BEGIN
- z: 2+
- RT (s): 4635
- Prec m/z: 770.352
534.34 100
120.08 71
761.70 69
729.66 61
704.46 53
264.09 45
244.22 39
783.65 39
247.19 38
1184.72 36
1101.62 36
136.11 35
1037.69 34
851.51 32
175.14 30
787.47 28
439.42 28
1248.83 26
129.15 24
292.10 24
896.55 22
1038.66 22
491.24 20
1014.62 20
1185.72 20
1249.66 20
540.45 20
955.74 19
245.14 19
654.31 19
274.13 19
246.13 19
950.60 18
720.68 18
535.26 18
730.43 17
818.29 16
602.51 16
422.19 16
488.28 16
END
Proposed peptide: QYFSYM(+15.99)GLPFDR, secure
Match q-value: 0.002 | From protein: Holocytochrome c-type synthase (TGME49_293390, A0A125YRJ4) | Taxon: Toxoplasma gondii | Precursor neutral mass: 1538.689 Da
What each peak is: {"175.14": "y1", "534.34": "y4", "704.46": "y6", "851.51": "y7", "1014.62": "y8", "1101.62": "y9", "1248.83": "y10", "292.10": "b2", "439.42": "b3", "274.13": "b2-18", "422.19": "b3-17", "818.29": "b6-18", "264.09": "a2", "761.70": "prec-18(2+)", "120.08": "imm. F", "136.11": "imm. Y", "535.26": "y4 M+1", "1249.66": "y10 M+1"}

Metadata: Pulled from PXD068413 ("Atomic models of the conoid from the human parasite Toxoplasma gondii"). The sample was sourced from Toxoplasma gondii. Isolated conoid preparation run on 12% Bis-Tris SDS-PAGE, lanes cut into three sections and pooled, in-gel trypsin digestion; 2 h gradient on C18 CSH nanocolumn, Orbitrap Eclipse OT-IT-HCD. Peptides were generated by digestion with trypsin. What were the spectra measured on? Orbitrap Eclipse. Fragment tolerance: 0.5 m/z.